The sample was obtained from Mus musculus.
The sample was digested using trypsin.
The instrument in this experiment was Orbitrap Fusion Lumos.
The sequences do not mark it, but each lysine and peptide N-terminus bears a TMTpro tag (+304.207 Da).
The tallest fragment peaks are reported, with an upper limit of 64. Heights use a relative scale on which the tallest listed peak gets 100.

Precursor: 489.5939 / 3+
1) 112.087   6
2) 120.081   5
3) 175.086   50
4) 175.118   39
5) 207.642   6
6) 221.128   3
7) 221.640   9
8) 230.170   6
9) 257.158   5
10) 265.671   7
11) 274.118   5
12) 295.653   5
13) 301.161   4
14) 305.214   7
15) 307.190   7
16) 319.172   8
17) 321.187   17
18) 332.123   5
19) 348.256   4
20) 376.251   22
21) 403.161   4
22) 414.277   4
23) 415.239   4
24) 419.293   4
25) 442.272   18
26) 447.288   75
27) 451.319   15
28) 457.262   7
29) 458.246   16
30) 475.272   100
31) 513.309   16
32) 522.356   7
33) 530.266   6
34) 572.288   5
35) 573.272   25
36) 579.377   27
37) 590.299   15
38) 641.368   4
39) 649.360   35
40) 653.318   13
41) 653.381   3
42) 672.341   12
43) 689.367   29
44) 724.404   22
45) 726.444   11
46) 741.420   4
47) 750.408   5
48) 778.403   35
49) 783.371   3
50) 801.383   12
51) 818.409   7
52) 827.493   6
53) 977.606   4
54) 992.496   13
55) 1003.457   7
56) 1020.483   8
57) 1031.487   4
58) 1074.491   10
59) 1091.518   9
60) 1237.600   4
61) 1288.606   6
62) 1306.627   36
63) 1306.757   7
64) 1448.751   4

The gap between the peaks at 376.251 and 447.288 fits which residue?
That is a gap of 71.037, so it matches alanine (A) (residue mass 71.037).

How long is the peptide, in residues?
Peptide length = 10 residues.

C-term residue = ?
Arginine, R.

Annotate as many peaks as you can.
175.118 y1 +R; 475.272 y4 +SGR; 590.299 y5 +D; 295.653 y5++; 689.367 y6 +V; 818.409 y7 +E; 1020.483 y8 +W(+15.99); 1091.518 y9 +A; 376.251 b1 +A; 447.288 b2 +A; 649.360 b3 +W(+15.99); 778.403 b4 +E; 992.496 b6 +VD; 457.262 y4-H2O; 458.246 y4-NH3; 572.288 y5-H2O; 573.272 y5-NH3; 672.341 y6-NH3; 801.383 y7-NH3; 1003.457 y8-NH3; 1074.491 y9-NH3; 348.256 a1; 419.293 a2; 750.408 a4; 274.118 internal AW(+15.99); 301.161 internal SGR; 332.123 internal W(+15.99)E; 403.161 internal AW(+15.99)E; 112.087 imm. R-NH3; 305.214 cleaved tag

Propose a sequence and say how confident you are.
AAW(+15.99)EVDSGRR
Certainty: 0.90
Lower-ranked matches: n/a